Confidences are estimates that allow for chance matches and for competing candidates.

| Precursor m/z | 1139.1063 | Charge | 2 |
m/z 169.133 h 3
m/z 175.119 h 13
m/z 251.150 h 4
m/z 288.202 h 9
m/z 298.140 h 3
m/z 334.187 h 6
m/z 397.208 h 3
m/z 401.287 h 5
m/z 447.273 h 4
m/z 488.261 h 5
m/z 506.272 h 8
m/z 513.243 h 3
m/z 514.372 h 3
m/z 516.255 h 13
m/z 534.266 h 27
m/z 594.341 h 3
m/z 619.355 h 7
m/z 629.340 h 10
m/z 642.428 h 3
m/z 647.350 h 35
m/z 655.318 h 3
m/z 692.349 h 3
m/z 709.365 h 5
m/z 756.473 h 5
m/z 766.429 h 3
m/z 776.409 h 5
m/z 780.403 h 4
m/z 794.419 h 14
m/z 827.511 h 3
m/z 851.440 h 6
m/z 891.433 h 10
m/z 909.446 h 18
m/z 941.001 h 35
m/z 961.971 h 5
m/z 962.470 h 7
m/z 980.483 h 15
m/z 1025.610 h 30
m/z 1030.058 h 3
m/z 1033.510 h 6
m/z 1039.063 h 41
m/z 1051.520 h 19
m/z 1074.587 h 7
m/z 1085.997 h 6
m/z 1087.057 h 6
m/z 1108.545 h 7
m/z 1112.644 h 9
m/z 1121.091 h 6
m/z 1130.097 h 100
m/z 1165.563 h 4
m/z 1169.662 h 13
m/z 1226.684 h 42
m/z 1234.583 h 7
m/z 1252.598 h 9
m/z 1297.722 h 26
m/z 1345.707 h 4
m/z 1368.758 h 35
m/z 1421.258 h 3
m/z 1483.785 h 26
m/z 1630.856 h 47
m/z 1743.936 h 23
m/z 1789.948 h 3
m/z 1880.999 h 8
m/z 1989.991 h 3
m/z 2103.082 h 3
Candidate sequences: {"EAPVHLFDAAGGSPTANQLILR": 0.99}
Error: +2.9 ppm | Matched intensity: 93% | Stretches of unproven order: P14-T15
Assignments: y1 = 175.12, int. HL = 251.15, y2 = 288.20, b3 = 298.14, int. PVH = 334.19, b4 = 397.21, y3 = 401.29, int. PVHL = 447.27, a5 = 506.27, int. HLFD = 513.24, y4 = 514.37, b5-H2O = 516.26, b5 = 534.27, int. PVHLF = 594.34, a6 = 619.36, b6-H2O = 629.34, y5 = 642.43, b6 = 647.35, int. PVHLFD = 709.37, y6 = 756.47, a7 = 766.43, b7-H2O = 776.41, b7 = 794.42, y7 = 827.51, b8-H2O = 891.43, b8 = 909.45, y18^2 = 941.00, b9-H2O = 962.47, b9 = 980.48, y9 = 1025.61, y20-H2O^2 = 1030.06, b10-H2O = 1033.51, y20^2 = 1039.06, b10 = 1051.52, y21^2 = 1074.59, b11 = 1108.55, y10 = 1112.64, prec-H2O^2 = 1130.10, b12 = 1165.56, y11 = 1169.66, y12 = 1226.68, b13-H2O = 1234.58, b13 = 1252.60, y13 = 1297.72, y14 = 1368.76, y15 = 1483.79, y16 = 1630.86, y17 = 1743.94, y18 = 1881.00, b20 = 1989.99, b21 = 2103.08

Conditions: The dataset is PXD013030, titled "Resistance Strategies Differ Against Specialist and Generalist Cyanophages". The study examines how naturally resistant marine Synechococcus cyanobacteria resist infection by specialist and generalist cyanophages, and whether resistance acts outside the cell (blocking entry) or inside it (arrest during infection). Proteomics was run on cyanobacterial cultures infected with cyanophages, plus an uninfected culture. Sample conditions: organism: Synechococcus; treatment: cyanophage infection. The proteins were cleaved with trypsin. Note that the data were acquired on Q Exactive with HCD fragmentation.